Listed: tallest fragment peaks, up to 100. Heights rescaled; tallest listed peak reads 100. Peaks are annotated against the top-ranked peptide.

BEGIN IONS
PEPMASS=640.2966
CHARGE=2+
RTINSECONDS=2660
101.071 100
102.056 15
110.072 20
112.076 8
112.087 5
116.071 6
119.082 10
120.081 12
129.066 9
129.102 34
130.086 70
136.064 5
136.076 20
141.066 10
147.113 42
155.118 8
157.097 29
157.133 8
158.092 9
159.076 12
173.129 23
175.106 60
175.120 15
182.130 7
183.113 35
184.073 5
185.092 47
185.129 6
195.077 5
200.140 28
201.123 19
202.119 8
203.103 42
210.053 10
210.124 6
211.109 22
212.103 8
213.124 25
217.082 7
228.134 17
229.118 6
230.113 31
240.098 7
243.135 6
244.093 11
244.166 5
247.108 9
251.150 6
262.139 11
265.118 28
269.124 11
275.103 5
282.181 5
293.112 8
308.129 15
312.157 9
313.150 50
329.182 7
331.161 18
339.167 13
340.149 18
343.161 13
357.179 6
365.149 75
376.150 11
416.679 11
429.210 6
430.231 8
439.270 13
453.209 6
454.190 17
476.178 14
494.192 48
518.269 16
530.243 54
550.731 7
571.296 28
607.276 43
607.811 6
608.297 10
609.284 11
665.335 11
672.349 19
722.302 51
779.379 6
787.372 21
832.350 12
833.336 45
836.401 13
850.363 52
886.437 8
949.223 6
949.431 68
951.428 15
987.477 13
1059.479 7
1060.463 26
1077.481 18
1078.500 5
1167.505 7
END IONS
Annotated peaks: none made
Peptide call: not identified
Neutral mass: 1278.579 Da

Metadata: The study's record names Caenorhabditis elegans and Homo sapiens. Digested with trypsin. These are HCD spectra acquired on Q Exactive HF.